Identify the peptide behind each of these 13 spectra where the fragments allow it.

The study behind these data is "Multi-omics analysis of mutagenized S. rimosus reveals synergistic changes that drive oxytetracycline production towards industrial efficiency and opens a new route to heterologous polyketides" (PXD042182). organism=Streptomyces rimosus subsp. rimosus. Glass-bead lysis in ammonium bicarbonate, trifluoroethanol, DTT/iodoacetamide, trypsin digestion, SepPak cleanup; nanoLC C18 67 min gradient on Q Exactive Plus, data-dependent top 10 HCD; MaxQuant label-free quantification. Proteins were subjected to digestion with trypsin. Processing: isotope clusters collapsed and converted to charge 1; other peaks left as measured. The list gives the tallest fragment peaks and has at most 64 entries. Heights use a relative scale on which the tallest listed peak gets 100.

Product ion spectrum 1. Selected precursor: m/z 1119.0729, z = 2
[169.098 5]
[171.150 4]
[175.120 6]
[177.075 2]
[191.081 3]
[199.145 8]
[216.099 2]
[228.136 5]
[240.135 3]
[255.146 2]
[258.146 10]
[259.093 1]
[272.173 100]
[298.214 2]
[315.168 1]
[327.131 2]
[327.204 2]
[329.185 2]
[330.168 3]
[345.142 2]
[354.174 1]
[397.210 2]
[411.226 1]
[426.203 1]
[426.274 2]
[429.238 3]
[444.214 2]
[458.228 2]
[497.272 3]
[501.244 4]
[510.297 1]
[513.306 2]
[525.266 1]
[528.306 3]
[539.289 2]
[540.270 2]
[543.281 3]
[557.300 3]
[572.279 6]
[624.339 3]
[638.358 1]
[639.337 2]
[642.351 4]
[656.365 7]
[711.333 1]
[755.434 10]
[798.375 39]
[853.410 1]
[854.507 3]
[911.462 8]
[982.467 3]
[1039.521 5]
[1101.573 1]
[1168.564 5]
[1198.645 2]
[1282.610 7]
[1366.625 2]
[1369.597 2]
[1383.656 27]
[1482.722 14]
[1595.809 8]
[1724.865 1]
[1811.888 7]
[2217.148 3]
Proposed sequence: VVVQSELVTNEQLPEAGGDPR
Chance of being right: 99%
Modifications: none
Monoisotopic mass: 2236.1335 Da
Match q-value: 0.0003
Protein: Alpha,alpha-trehalose phosphorylase (treP1, A0ABY3Z342)
Order not shown by the fragments: P14-E15, G17-D19
Assignments: 175.120 [y1], 272.173 [y2], 501.244 [y5], 572.279 [y6], 798.375 [y8], 911.462 [y9], 1039.521 [y10], 1168.564 [y11], 1282.610 [y12], 1383.656 [y13], 1482.722 [y14], 1595.809 [y15], 1724.865 [y16], 1811.888 [y17], 199.145 [b2], 298.214 [b3], 426.274 [b4], 513.306 [b5], 642.351 [b6], 755.434 [b7], 854.507 [b8], 1198.645 [b11], 255.146 [y2-NH3], 1366.625 [y13-NH3], 624.339 [b6-H2O], 171.150 [a2], 216.099 [internal QS], 228.136 [internal VQ], 315.168 [internal VQS], 327.131 [internal GGDP], 327.204 [internal VVQ], 330.168 [internal SEL], 345.142 [internal QSE], 411.226 [internal LPEA], 429.238 [internal SELV], 444.214 [internal VQSE], 458.228 [internal QSEL]

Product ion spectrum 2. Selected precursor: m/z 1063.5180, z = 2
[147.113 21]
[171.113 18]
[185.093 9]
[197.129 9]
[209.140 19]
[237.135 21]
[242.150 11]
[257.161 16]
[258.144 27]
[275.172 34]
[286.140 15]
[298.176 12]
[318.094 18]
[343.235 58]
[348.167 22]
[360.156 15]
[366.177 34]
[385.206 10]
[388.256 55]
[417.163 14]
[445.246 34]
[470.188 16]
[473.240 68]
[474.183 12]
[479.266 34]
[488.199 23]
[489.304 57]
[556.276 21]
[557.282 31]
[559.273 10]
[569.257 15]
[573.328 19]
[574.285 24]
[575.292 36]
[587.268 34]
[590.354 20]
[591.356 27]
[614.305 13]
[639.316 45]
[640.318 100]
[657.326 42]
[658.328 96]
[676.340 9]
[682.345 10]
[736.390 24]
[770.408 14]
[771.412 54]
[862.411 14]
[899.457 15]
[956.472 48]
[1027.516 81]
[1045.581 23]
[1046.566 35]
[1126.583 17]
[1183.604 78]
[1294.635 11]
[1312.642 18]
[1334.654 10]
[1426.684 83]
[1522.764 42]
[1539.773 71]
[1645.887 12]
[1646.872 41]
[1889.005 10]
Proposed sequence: GIDSDVLNEGVAGYYTEPVK
Chance of being right: 99%
Modifications: none
Monoisotopic mass: 2125.0215 Da
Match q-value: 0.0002
Protein: Sortase family protein (SRIMR7_19835, A0ABY3Z2P8)
Order not shown by the fragments: G1-I2, S4-D5, T16-E17, P18-V19
Assignments: 147.113 [y1], 343.235 [y3], 573.328 [y5], 736.390 [y6], 899.457 [y7], 956.472 [y8], 1027.516 [y9], 1126.583 [y10], 1183.604 [y11], 1312.642 [y12], 1426.684 [y13], 1539.773 [y14], 171.113 [b2], 286.140 [b3], 488.199 [b5], 587.268 [b6], 1294.635 [y12-H2O], 1522.764 [y14-NH3], 470.188 [b5-H2O], 569.257 [b6-H2O], 682.345 [b7-H2O], 258.144 [a3], 559.273 [a6], 318.094 [internal DSD], 417.163 [internal DSDV]

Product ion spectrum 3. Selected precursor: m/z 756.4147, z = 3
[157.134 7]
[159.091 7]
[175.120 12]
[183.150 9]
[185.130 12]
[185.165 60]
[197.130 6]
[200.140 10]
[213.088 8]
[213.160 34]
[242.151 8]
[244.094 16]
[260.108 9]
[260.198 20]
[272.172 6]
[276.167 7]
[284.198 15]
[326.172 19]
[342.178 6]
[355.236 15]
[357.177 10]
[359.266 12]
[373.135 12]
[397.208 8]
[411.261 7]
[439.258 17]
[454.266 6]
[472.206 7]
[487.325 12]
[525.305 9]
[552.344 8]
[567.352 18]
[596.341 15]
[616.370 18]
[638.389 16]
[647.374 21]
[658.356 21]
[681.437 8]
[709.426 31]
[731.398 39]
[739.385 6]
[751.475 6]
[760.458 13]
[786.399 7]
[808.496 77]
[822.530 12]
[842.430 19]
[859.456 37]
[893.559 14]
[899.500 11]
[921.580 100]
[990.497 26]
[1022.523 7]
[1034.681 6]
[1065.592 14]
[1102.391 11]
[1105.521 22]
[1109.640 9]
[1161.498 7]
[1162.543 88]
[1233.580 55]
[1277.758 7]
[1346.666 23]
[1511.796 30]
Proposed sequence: VIAAKPDLILAGDMQDEQVLK
Chance of being right: 99%
Modifications: none
Monoisotopic mass: 2266.2243 Da
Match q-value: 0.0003
Protein: Siderophore-binding lipoprotein YfiY (yfiY3, A0ABY3Z1K9)
Order not shown by the fragments: V1-I2, K5-L8, L20-K21
Assignments: 260.198 [y2], 359.266 [y3], 487.325 [y4], 616.370 [y5], 731.398 [y6], 859.456 [y7], 990.497 [y8], 1105.521 [y9], 1162.543 [y10], 1233.580 [y11], 1346.666 [y12], 213.160 [b2], 284.198 [b3], 355.236 [b4], 808.496 [b8], 921.580 [b9], 1277.758 [b13], 842.430 [y7-NH3], 185.165 [a2], 157.134 [internal IA-CO], 185.130 [internal IA], 200.140 [internal AK], 213.088 [internal PD], 242.151 [internal LAG], 244.094 [internal QD], 260.108 [internal MQ], 326.172 [internal PDL], 357.177 [internal EQV], 373.135 [internal QDE], 439.258 [internal PDLI], 454.266 [internal KPDL], 472.206 [internal DEQV], 552.344 [internal PDLIL]

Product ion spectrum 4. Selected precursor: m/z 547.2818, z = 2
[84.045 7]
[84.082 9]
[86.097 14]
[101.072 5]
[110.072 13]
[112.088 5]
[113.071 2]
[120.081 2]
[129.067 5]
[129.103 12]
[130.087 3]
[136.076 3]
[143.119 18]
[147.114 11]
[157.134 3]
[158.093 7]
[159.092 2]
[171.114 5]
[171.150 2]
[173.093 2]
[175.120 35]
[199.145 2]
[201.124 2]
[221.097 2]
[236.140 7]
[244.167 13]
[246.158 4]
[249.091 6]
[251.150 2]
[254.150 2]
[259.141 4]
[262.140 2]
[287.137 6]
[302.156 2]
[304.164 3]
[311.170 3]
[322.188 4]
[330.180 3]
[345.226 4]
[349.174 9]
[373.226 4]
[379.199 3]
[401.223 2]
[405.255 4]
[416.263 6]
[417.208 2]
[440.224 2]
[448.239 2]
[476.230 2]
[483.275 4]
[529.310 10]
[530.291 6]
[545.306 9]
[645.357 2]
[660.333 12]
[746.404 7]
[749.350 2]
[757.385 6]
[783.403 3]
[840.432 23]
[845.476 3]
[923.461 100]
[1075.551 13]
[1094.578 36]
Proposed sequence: M[Oxidation]TVTGGSSLPK
Chance of being right: 90%
Modifications: oxidation on M1
Monoisotopic mass: 1092.5485 Da
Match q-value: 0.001
Protein: Chaperone protein DnaK (dnaK1, A0ABY3Z805)
Order not shown by the fragments: M1-T2, G5-L9
Assignments: 147.114 [y1], 244.167 [y2], 645.357 [y7], 746.404 [y8], 845.476 [y9], 249.091 [b2], 129.103 [y1-H2O], 130.087 [y1-NH3], 221.097 [a2], 84.082 [imm. K-NH3], 86.097 [imm. L/I]

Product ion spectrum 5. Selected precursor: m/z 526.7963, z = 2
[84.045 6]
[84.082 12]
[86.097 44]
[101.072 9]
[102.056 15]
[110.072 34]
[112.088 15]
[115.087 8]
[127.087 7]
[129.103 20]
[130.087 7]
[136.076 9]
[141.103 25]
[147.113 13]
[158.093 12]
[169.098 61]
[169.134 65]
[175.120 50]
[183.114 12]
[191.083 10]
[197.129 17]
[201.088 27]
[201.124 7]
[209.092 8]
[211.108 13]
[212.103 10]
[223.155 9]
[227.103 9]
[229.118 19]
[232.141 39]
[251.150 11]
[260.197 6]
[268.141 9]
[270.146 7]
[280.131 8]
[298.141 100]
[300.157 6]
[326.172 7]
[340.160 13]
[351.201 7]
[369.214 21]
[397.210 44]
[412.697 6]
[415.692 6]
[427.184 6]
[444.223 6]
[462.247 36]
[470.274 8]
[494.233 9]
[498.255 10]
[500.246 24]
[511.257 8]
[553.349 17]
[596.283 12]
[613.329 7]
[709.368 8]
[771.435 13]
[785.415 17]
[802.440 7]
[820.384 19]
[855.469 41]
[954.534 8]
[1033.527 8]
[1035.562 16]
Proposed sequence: RLDDLPPAR
Chance of being right: 90%
Modifications: none
Monoisotopic mass: 1051.5774 Da
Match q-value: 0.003
Protein: Zeta-carotene-forming phytoene desaturase (carA2, A0ABY3YWC2)
Order not shown by the fragments: R1-D4, P6-A8
Assignments: 175.120 [y1], 553.349 [y5], 500.246 [b4], 613.329 [b5], 158.093 [y1-NH3], 326.172 [y6-NH3++], 86.097 [imm. L/I], 112.088 [imm. R-NH3]

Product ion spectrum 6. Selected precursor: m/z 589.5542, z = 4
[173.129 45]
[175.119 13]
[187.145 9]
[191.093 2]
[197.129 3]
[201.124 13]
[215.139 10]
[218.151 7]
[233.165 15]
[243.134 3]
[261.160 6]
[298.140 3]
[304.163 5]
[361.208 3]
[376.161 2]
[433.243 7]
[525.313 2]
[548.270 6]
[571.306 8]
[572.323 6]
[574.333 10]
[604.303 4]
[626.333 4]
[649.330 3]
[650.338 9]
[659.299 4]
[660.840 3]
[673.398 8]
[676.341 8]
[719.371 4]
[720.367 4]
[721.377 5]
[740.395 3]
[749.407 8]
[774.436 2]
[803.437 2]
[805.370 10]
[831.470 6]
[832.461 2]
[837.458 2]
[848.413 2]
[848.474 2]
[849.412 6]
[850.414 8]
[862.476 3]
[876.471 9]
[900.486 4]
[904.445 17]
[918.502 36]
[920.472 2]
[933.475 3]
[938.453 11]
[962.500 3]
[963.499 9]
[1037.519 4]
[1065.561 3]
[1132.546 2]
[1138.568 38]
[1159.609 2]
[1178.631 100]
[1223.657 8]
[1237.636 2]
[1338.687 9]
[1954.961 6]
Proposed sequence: LGPPALTGEGVKDAEAVFDAQGGR
Chance of being right: 60%
Not ruled out: IFEATGARSTATAEGLDRFWR (prob. 5%); other (prob. 35%)
Another sequence also explains some of the peaks.
Assignments, assuming the first: 175.119 [y1], 849.412 [y8], 920.472 [y9], 803.437 [b17++]

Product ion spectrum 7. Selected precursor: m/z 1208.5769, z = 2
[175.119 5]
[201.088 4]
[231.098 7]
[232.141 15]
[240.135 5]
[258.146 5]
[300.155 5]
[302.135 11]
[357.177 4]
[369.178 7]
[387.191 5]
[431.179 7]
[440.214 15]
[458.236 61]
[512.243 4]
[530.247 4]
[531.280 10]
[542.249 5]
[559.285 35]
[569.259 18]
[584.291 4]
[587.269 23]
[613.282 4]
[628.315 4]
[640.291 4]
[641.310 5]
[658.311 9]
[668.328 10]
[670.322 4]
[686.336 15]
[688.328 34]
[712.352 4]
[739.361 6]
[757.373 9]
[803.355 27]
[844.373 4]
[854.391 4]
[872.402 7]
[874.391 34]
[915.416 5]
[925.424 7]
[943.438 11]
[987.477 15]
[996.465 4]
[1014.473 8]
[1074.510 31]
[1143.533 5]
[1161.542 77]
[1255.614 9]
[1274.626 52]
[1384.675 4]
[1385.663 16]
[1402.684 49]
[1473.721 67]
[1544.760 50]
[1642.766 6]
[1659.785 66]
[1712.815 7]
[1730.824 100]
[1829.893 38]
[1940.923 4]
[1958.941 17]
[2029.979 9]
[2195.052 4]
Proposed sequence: GVTEAEVADAAQLSSLADETPEGR
Chance of being right: 99%
Modifications: none
Monoisotopic mass: 2415.1401 Da
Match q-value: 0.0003
Protein: Potassium-transporting ATPase ATP-binding subunit (kdpB1, A0ABY3YXL4)
Order not shown by the fragments: G1-T3, A5-E6, P21-E22
Assignments: 175.119 [y1], 232.141 [y2], 458.236 [y4], 559.285 [y5], 688.328 [y6], 803.355 [y7], 874.391 [y8], 987.477 [y9], 1074.510 [y10], 1161.542 [y11], 1274.626 [y12], 1402.684 [y13], 1473.721 [y14], 1544.760 [y15], 1659.785 [y16], 1730.824 [y17], 1829.893 [y18], 2029.979 [y20], 258.146 [b3], 387.191 [b4], 587.269 [b6], 686.336 [b7], 757.373 [b8], 872.402 [b9], 943.438 [b10], 1014.473 [b11], 1255.614 [b13], 1958.941 [b20], 670.322 [y6-H2O], 1143.533 [y11-H2O], 1384.675 [y13-H2O], 1385.663 [y13-NH3], 1642.766 [y16-NH3], 1712.815 [y17-H2O], 240.135 [b3-H2O], 369.178 [b4-H2O], 440.214 [b5-H2O], 569.259 [b6-H2O], 668.328 [b7-H2O], 739.361 [b8-H2O], 854.391 [b9-H2O], 925.424 [b10-H2O], 996.465 [b11-H2O], 1940.923 [b20-H2O], 201.088 [internal EA], 231.098 [internal TE], 300.155 [internal AEV], 302.135 [internal TEA], 357.177 [internal VADA], 431.179 [internal TEAE]

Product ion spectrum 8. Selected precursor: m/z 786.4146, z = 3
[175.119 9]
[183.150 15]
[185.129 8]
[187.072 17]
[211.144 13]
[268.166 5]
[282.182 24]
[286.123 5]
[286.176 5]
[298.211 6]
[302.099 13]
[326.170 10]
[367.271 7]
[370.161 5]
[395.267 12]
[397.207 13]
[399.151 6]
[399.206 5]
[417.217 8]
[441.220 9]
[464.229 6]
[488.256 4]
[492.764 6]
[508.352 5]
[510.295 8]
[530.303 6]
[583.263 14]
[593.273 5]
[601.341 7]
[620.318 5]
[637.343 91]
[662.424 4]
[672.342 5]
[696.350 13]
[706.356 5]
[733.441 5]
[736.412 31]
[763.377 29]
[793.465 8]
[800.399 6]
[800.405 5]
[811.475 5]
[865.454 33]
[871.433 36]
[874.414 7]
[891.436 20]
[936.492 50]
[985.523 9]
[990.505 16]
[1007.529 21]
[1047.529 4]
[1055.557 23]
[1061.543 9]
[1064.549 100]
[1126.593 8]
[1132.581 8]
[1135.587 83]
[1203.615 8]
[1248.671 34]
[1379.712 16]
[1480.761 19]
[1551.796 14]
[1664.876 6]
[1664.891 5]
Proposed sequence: AVPC[Carbamidomethyl]LTTVQALAAAVQGIEAMSR
Chance of being right: 90%
Modifications: carbamidomethylation on C4
Monoisotopic mass: 2356.2243 Da
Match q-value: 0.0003
Protein: Carbamoyl phosphate synthase large chain (carB, A0ABY3ZFN0)
Order not shown by the fragments: A1-P3, C4-L11, A20-S22
Assignments: 175.119 [y1], 464.229 [y4], 593.273 [y5], 706.356 [y6], 763.377 [y7], 891.436 [y8], 990.505 [y9], 1061.543 [y10], 1132.581 [y11], 1203.615 [y12], 268.166 [b3], 874.414 [y8-NH3]

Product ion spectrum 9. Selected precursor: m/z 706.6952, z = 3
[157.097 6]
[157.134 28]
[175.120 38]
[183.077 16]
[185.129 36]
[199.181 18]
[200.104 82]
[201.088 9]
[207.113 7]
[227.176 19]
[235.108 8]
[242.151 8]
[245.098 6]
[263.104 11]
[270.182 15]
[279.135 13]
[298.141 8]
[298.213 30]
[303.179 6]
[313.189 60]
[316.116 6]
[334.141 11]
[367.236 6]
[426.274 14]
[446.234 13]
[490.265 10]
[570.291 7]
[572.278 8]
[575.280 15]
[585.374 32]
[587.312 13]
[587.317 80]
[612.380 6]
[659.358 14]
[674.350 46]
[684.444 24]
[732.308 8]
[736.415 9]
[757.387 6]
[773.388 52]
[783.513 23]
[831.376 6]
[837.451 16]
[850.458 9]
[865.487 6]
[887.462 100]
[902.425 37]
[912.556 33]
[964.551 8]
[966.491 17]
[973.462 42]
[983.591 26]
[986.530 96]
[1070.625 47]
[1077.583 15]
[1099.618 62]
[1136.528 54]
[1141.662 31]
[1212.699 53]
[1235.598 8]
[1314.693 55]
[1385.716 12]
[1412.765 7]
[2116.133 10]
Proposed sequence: AIILSGGPSSVYAEDAPSLDR
Chance of being right: 99%
Modifications: none
Monoisotopic mass: 2117.0641 Da
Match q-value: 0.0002
Protein: GMP synthase [glutamine-hydrolyzing] (guaA, A0ABY3Z181)
Order not shown by the fragments: A1-I2, L4-G7, P8-S10, D15-A16, S18-D20
Assignments: 175.120 [y1], 490.265 [y4], 587.317 [y5], 773.388 [y7], 902.425 [y8], 973.462 [y9], 1136.528 [y10], 1235.598 [y11], 185.129 [b2], 298.213 [b3], 612.380 [b7], 570.291 [y5-NH3], 865.487 [b10-H2O], 964.551 [b11-H2O], 157.134 [a2], 316.116 [internal AED]

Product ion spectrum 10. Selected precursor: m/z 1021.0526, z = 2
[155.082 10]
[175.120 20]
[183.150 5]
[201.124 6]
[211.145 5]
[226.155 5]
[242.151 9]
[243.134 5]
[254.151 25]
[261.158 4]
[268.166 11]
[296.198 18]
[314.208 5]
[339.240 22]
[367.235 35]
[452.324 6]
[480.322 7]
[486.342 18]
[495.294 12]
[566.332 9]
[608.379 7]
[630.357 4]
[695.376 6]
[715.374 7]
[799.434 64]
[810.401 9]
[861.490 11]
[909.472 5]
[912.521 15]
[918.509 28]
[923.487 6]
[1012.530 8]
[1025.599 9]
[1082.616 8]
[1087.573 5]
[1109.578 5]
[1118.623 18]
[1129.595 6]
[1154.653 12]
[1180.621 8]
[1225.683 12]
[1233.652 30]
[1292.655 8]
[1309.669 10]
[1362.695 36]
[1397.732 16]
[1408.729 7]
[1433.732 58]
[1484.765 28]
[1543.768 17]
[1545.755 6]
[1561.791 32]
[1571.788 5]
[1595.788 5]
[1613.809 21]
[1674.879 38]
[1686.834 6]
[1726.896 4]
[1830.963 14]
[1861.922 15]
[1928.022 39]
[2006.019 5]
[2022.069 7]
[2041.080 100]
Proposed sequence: IPGVLQAEDVTGPYDVIVR
Chance of being right: 99%
Modifications: none
Monoisotopic mass: 2040.0892 Da
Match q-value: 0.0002
Protein: AsnC family protein (SRIMR7_11315, A0ABY3YXF5)
Order not shown by the fragments: V10-T11, P13-D15, V16-V18
Assignments: 175.120 [y1], 486.342 [y4], 861.490 [y7], 918.509 [y8], 1118.623 [y10], 1233.652 [y11], 1362.695 [y12], 1433.732 [y13], 1561.791 [y14], 1674.879 [y15], 1830.963 [y17], 1928.022 [y18], 211.145 [b2], 268.166 [b3], 367.235 [b4], 480.322 [b5], 608.379 [b6], 923.487 [b9], 1180.621 [b12], 1543.768 [y14-H2O], 183.150 [a2], 339.240 [a4], 452.324 [a5], 155.082 [internal PG], 201.124 [internal VT], 242.151 [internal LQ], 254.151 [internal PGV], 495.294 [internal PGVLQ], 566.332 [internal PGVLQA]

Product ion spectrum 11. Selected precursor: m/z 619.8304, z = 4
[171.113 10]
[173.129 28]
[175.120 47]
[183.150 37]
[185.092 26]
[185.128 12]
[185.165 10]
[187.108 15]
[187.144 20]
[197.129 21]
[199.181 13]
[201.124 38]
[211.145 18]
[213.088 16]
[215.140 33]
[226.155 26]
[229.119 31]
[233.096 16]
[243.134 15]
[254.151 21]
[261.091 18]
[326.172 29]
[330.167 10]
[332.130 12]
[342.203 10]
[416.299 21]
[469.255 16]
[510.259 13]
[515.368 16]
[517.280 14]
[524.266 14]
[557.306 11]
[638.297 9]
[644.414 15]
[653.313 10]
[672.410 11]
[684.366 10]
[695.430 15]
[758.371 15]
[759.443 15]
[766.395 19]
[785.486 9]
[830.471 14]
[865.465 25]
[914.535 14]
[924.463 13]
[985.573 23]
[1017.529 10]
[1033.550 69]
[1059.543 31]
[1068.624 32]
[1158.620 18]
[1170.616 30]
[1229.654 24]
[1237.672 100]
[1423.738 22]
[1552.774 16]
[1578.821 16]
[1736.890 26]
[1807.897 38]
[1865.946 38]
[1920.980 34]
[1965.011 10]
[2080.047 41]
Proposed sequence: ITVELINDGTHLHPAVLEMAFR
Chance of being right: 99%
Modifications: none
Monoisotopic mass: 2475.2944 Da
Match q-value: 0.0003
Protein: N-acetylglucosamine-6-phosphate deacetylase (nagA, A0ABY3Z079)
Order not shown by the fragments: I1-T2, V3-E4, N7-D8, G9-L12, P14-A15, M19-F21
Assignments: 175.120 [y1], 524.266 [y4], 653.313 [y5], 766.395 [y6], 865.465 [y7], 1033.550 [y9], 517.280 [y9++], 1170.616 [y10], 1578.821 [y14], 1807.897 [y16], 1920.980 [y17], 1017.529 [y18++], 215.140 [b2], 197.129 [b2-H2O], 187.144 [a2], 330.167 [internal TVE], 332.130 [internal EMA], 342.203 [internal VEL]

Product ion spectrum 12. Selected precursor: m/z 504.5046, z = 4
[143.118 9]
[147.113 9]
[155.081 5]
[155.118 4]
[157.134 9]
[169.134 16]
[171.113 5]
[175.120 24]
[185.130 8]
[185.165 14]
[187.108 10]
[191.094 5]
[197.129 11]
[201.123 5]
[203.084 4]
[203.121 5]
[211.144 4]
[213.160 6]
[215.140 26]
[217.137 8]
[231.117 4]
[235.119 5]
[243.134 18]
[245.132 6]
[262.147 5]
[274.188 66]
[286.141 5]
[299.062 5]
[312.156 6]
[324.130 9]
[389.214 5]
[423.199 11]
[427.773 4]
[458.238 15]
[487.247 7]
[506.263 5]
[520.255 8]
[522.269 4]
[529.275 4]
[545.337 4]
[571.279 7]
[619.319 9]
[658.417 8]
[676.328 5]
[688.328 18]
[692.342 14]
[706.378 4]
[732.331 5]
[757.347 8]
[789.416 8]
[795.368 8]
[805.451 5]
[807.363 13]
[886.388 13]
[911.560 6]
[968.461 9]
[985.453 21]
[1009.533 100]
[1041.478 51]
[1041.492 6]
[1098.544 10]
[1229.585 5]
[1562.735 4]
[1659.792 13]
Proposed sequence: IELPVDAHVPHDYAPGER
Chance of being right: 99%
Modifications: none
Monoisotopic mass: 2013.9908 Da
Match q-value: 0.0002
Protein: Transcription-repair-coupling factor (mfd, A0ABY3Z5S4)
Order not shown by the fragments: I1-E2, D6-V9, P10-H11, P15-E17
Assignments: 175.120 [y1], 458.238 [y4], 529.275 [y5], 692.342 [y6], 807.363 [y7], 1041.478 [y9], 732.331 [y13++], 1562.735 [y14], 1659.792 [y15], 243.134 [b2], 215.140 [a2], 286.141 [internal VDA], 312.156 [internal PVD], 324.130 [internal DAH], 423.199 [internal VDAH], 520.255 [internal PVDAH], 619.319 [internal PVDAHV]

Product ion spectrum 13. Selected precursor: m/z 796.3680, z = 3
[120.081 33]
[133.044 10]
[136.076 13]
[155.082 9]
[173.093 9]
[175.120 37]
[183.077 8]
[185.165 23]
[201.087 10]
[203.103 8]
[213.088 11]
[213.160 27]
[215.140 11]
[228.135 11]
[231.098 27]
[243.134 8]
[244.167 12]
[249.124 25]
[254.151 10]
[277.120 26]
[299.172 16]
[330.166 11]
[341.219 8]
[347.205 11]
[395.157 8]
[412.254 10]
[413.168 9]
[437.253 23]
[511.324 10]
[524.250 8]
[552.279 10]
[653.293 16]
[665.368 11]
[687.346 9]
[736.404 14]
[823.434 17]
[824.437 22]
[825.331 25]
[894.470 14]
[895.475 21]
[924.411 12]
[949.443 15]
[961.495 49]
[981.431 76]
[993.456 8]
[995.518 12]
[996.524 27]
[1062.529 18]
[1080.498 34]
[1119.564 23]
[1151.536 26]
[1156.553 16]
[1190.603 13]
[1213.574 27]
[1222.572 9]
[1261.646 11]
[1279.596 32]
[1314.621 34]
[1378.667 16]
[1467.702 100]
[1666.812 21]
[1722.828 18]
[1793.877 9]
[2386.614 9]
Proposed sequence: EAETYAGPTPGGGHLDFGPADATR
Chance of being right: 90%
Modifications: none
Monoisotopic mass: 2386.0826 Da
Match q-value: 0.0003
Protein: Trans-aconitate 2-methyltransferase (tam3, A0ABY3Z5C7)
Order not shown by the fragments: E1-A2, E3-Y5, G7-T9, P10-H14, D16-F17, G18-D21, A22-T23
Assignments: 175.120 [y1], 347.205 [y3], 687.346 [y7], 949.443 [y9], 1062.529 [y10], 1467.702 [y15], 1722.828 [y18], 1793.877 [y19], 201.087 [b2], 183.077 [b2-H2O], 413.168 [b4-H2O], 173.093 [a2], 120.081 [imm. F], 136.076 [imm. Y]